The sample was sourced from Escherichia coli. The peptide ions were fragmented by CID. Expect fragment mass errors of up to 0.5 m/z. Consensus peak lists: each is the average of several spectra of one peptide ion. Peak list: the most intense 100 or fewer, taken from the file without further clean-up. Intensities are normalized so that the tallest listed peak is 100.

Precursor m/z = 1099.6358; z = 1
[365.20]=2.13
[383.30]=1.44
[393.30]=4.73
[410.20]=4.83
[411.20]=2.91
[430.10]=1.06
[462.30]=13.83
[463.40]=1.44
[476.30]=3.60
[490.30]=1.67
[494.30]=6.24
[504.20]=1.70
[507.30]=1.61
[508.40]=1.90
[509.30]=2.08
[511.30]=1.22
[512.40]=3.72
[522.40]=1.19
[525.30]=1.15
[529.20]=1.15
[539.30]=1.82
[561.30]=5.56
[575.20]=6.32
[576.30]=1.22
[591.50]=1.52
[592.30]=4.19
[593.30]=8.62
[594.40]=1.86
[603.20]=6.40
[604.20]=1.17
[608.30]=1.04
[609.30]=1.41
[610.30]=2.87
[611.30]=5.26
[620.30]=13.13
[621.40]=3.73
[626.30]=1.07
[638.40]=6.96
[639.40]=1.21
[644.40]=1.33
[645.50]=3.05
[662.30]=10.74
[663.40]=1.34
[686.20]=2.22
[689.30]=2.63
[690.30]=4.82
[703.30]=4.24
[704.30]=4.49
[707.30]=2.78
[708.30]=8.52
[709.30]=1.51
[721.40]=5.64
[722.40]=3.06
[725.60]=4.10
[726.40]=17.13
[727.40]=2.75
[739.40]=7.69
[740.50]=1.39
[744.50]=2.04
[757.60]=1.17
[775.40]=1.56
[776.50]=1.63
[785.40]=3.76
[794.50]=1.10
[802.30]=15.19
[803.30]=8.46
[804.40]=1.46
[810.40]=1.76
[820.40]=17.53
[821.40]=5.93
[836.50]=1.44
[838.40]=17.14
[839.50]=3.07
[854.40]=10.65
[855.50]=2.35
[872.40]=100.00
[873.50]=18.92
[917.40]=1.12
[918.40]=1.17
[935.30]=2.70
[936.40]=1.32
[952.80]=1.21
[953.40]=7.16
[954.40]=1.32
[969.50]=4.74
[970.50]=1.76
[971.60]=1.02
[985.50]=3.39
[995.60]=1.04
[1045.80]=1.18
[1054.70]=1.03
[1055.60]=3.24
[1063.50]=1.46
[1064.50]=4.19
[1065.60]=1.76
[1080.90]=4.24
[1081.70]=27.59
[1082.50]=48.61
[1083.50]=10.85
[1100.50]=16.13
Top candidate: NIPLTVTVDK [firm]
Modifications: none; Calculated mass: 1098.6285 Da; Intensity explained: 47%; Bond coverage: 4 of 9; Stretches of unproven order: N1-I2, P3-L4, T5-V6, T7-V8, D9-K10
Peak annotations:
y4: 462.30
y4+i: 463.40
b6-H2O: 620.30
b6-H2O+i: 621.40
y6: 662.30
y6+i: 663.40
b7-H2O: 721.40
b7-H2O+i: 722.40
b8-H2O: 820.40
b8-H2O+i: 821.40
b8: 838.40
b8+i: 839.50
y8-H2O: 854.40
y8-H2O+i: 855.50
y8: 872.40
y8+i: 873.50
p-NH3: 1082.50